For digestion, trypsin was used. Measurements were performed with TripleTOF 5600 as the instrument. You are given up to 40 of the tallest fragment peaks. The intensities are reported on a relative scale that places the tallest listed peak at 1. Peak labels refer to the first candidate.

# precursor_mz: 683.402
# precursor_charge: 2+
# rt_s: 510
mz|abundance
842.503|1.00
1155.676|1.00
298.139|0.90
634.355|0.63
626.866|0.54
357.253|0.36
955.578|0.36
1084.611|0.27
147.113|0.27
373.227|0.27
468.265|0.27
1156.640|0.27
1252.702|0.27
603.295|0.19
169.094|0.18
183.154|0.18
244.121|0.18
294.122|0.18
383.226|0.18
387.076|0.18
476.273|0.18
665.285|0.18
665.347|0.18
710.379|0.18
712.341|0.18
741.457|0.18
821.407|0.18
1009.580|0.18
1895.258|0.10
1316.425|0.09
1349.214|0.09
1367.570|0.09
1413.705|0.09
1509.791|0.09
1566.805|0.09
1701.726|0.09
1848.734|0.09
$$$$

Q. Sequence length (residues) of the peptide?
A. The peptide is 13 residues long.

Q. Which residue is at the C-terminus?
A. K, lysine.

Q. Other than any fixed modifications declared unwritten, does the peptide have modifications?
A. None to report.

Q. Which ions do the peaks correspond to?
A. {"y1": 147.11, "y3": 357.25, "y7": 741.46, "y8": 842.50, "y9": 955.58, "y10": 1084.61, "y11": 1155.68, "y12": 1252.70, "y12 2+": 626.87, "b10": 1009.58, "a2": 183.15, "int(PAE)": 298.14}

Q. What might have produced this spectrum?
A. IPAELTAALEPIK
Probability: 99%